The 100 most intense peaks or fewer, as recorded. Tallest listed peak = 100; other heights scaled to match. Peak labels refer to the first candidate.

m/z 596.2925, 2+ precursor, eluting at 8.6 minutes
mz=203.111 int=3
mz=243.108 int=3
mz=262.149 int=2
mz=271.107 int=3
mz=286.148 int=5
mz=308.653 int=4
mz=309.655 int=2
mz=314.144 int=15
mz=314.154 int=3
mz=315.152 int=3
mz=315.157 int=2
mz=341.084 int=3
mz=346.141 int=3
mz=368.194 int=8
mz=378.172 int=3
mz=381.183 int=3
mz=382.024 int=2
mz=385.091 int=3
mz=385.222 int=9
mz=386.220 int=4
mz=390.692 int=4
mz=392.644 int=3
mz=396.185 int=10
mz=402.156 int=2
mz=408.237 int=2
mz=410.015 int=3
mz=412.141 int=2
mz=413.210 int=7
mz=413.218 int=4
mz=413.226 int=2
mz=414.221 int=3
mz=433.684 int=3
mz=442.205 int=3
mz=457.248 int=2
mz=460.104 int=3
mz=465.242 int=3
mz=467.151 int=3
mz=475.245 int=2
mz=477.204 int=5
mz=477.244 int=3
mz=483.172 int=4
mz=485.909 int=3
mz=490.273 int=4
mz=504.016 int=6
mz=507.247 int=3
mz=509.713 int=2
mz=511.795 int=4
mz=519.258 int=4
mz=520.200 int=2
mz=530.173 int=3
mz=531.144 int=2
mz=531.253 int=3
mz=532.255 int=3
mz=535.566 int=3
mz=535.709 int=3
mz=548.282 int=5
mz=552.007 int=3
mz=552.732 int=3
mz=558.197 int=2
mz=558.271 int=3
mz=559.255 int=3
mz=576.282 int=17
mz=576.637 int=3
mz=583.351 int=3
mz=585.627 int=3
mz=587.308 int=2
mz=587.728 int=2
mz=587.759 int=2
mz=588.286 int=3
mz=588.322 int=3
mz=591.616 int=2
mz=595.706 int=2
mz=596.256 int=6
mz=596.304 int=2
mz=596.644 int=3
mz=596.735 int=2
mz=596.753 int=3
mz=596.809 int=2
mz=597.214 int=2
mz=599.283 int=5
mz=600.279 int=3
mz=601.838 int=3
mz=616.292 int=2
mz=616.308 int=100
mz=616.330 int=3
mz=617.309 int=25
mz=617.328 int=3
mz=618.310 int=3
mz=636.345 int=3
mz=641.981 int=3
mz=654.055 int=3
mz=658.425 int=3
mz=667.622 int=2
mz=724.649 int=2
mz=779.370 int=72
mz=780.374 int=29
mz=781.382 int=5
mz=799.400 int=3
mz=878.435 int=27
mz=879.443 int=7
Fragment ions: y2 +SR 262.15 | y5 +GEA 519.26 | y6 +P 616.31 | y6++ 308.65 | y7 +Y 779.37 | y8 +V 878.44 | y10++ +GQ 532.26 | b4 314.14 | b5 +V 413.22 | b6 +Y 576.28 | y6-NH3 599.28 | y7-H2O++ 381.18 | b5-NH3 396.19 | b6-H2O 558.27 | b6-NH3 559.26 | a4 286.15 | a5 385.22 | a6 548.28 | internal GGQ 243.11 | y6 iso1 617.31 | y6 iso2 618.31 | y7 iso1 780.37 | y7 iso2 781.38 | y8 iso1 879.44
Candidate: AGGQVYPGEASR
Match confidence: 99%
PTMs: none
Chemical formula: C50H78N16O18
Calculated mass: 1190.5680 Da
Precursor mass error: +2.1 ppm
Bond coverage: 6 of 11
Species: Mus musculus
Neutral mass: 1190.570 Da
Residues whose order the peaks leave open: A1-G2, G3-Q4, G8-A10, S11-R12

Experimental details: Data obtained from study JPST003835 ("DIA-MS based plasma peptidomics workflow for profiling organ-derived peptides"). Derived from Mus musculus. Conditions of this sample: material: pancreas; extract: endogenous peptide extract. Data were acquired on peptides that had not been treated with a protease. Mass spectrometer: timsTOF HT.